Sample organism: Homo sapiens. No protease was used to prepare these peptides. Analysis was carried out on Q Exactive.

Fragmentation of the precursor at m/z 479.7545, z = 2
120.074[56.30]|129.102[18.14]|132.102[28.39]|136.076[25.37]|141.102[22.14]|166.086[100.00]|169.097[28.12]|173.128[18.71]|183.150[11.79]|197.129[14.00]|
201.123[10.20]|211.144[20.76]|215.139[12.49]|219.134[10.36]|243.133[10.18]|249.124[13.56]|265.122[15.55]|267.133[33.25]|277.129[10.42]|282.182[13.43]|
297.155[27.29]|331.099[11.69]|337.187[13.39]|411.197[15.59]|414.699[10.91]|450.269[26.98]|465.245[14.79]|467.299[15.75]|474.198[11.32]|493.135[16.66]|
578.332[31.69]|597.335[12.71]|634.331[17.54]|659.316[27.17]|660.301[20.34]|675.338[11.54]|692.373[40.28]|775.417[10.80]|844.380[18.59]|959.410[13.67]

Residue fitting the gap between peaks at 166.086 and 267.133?
Difference 101.047, in line with threonine (T) (residue mass 101.048).

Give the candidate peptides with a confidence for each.
IPAPAQNTF, probability 0.99

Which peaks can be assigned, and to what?
141.102,PA-CO internal
166.086,y_1
169.097,PA internal
183.150,a_2
211.144,b_2
249.124,y_2-H2O
267.133,y_2
282.182,b_3
297.155,PAQ internal
337.187,PAPA internal
411.197,PAQN internal
450.269,b_5
465.245,PAPAQ internal
578.332,b_6
659.316,y_6-H2O
660.301,y_6-NH3
692.373,b_7
775.417,b_8-H2O

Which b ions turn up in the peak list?
b2, b3, b5, b6 and b7.

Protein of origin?
Protein phosphatase 1 regulatory subunit 12B (PPP1R12B, O60237), residues 403 to 411.